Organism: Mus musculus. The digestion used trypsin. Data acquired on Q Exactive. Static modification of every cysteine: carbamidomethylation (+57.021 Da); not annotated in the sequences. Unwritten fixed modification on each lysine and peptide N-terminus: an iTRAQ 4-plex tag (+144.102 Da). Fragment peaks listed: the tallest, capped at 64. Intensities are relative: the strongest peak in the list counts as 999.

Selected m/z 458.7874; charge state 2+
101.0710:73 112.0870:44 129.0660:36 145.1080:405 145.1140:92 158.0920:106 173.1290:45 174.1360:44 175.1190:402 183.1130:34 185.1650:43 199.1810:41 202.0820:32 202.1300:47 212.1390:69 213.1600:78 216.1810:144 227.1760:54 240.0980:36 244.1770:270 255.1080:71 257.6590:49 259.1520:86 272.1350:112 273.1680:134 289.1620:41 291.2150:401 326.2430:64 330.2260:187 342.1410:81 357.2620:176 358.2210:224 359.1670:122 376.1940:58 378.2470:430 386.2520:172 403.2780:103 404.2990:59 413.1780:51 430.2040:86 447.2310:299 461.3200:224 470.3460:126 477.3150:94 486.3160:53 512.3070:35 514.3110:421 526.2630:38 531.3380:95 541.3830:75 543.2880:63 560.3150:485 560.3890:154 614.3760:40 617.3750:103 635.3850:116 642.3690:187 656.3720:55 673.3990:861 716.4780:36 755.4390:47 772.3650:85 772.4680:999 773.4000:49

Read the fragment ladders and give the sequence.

The precursor has m/z 458.7874 and charge 2+, which gives a neutral mass of 915.560 Da.

y series | from C-terminus | start H2O + H+ (19.018):
y1 175.1190: +156.1012 = R
y2 289.1620: +114.0430 = N
y3 376.1940: +87.0320 = S
y4 447.2310: +71.0370 = A
y5 560.3150: +113.0840 = L/I
y6 673.3990: +113.0840 = L/I
Between the last y ion and the whole peptide (MH+): 243.17 = V with the terminal +144.10

In the b series, reading runs from the N-terminus and begins at a proton (1.007):
b1 244.1770: +243.1697 = V with the terminal +144.10
b2 357.2620: +113.0850 = L/I
b3 470.3460: +113.0840 = L/I
b4 541.3830: +71.0370 = A
Subtracting water and the last b ion from MH+: 357.17 = an open gap

The matching peptide is VILASNR; 915.562 Da is its calculated mass. These steps cannot tell L from I.

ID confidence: 99%
What each peak is: 673.3990: y6; 560.3150: y5; 145.1080: whole tag; 175.1190: y1; 447.2310: y4; 244.1770: b1; 357.2620: b2; 216.1810: a1; 470.3460: b3; 359.1670: y3-NH3; 272.1350: y2-NH3; 158.0920: y1-NH3; 430.2040: y4-NH3; 541.3830: b4; 543.2880: y5-NH3; 376.1940: y3; 656.3720: y6-NH3; 112.0870: R-NH3 immonium; 289.1620: y2